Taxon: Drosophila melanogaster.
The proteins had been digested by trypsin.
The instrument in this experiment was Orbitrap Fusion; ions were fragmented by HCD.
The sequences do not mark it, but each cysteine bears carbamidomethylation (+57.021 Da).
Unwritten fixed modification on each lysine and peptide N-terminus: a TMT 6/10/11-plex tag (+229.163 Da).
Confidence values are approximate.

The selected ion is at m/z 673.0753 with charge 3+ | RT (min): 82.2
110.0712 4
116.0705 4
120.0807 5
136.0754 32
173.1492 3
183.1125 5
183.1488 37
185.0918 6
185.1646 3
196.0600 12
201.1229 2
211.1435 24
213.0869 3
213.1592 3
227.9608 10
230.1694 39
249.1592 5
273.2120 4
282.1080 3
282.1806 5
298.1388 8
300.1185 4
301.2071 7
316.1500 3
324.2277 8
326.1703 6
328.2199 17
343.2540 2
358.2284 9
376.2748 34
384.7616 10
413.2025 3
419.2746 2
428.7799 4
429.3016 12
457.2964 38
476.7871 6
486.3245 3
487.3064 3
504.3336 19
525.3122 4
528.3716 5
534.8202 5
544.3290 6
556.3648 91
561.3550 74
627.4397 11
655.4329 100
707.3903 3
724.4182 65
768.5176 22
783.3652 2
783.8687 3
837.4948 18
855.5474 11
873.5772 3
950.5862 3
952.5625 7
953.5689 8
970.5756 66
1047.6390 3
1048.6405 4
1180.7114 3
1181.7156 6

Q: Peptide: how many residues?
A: It has 15 residues.

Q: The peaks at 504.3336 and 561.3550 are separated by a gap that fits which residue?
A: For a gap of 57.0214, the match is glycine (G), with residue mass 57.0215.

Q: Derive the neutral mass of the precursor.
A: 2016.204 Da, found by subtracting 1.00728 from the m/z and multiplying the difference by 3.

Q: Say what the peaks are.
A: 376.2748 = y1+ | 504.3336 = y2+ | 561.3550 = y3+ | 724.4182 = y4+ | 837.4948 = y5+ | 950.5862 = y6+ | 1047.6390 = y7+ | 301.2071 = b1+ | 358.2284 = b2+ | 457.2964 = b3+ | 556.3648 = b4+ | 655.4329 = b5+ | 768.5176 = b6+ | 855.5474 = b7+ | 970.5756 = b8+ | 1180.7114 = b10+ | 486.3245 = y2-H2O+ | 487.3064 = y2-NH3+ | 544.3290 = y3-NH3+ | 707.3903 = y4-NH3+ | 952.5625 = b8-H2O+ | 273.2120 = a1+ | 429.3016 = a3+ | 528.3716 = a4+ | 627.4397 = a5+ | 183.1125 = LS-H2O internal | 183.1488 = PL-CO internal | 185.0918 = DP-CO internal | 185.1646 = VL-CO internal | 201.1229 = LS internal | 211.1435 = PL internal | 213.0869 = DP internal | 213.1592 = VL internal | 282.1080 = SDP-H2O internal | 298.1388 = LSD-H2O internal | 300.1185 = SDP internal | 316.1500 = LSD internal | 324.2277 = PLL internal | 326.1703 = DPL internal | 413.2025 = LSDP internal | 136.0754 = Y immonium | 230.1694 = intact tag | 953.5689 = b8-H2O+ iso1 | 1048.6405 = y7+ iso1

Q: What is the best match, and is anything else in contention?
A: AGVVVLSDPLLYGQK 0.99

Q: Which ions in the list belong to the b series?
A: b1, b2, b3, b4, b5, b6, b7, b8 and b10.